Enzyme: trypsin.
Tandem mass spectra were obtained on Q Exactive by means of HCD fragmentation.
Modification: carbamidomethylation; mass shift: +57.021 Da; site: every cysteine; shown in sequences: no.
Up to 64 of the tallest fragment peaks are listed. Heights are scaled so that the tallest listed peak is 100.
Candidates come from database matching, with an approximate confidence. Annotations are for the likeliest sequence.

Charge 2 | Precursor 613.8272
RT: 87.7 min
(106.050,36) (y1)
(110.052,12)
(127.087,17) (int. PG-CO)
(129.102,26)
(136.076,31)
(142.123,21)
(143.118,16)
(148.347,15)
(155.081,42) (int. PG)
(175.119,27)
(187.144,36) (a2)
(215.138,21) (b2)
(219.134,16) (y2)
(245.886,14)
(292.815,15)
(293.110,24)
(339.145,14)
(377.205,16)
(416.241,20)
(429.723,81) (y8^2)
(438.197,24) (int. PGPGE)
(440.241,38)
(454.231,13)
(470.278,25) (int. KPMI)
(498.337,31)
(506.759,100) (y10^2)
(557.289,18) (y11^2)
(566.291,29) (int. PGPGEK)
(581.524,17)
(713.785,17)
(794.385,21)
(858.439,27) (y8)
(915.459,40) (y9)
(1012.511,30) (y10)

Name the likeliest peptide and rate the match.
ITPGPGEKPMIS
Confidence in the match: 0.99

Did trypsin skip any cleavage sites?
No.